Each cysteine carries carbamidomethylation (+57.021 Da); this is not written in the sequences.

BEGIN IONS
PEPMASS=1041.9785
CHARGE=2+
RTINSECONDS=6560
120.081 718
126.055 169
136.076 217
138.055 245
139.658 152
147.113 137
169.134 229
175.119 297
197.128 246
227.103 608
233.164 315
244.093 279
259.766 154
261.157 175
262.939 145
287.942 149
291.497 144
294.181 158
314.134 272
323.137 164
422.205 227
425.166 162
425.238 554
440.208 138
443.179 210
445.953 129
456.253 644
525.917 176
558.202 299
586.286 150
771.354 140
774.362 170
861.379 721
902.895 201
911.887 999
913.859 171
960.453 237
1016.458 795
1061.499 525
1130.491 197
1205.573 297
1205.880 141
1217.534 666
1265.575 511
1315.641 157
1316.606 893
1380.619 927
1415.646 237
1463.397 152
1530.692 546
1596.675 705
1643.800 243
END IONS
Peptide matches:
- FLPESEN[+0.9840]GFTVSCGTPSPR | 0.99
Mods: deamidation on N7
Chemical formula: C90H135N23O32S
Calculated mass: 2081.9364 Da
Backbone bonds with an ion: 10 of 18
Protein's organism: Homo sapiens
Measured neutral mass: 2081.942 Da
Order not shown by the fragments: F1-L2, P3-E4, S5-E6, G8-F9, C13-T15, P16-P18
Identified fragments: 120.08 immonium F | 175.12 y1 | 227.10 PE internal | 233.16 a2 | 261.16 b2 | 314.13 PES internal | 456.25 y4 | 558.20 PESEN[+0.9840] internal | 774.36 y7 | 861.38 y8 | 902.90 y17-H2O^2 | 911.89 y17^2 | 960.45 y9 | 1061.50 y10 | 1265.58 y12 | 1380.62 y13 | 1596.68 y15

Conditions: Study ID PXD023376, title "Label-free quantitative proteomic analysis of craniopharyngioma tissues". The analysed material came from Homo sapiens. Experimental condition: material: tumor tissue; clinical group: adamantinomatous craniopharyngioma. Proteins were digested with trypsin. Precursors were fragmented using HCD; instrument: Q Exactive Plus.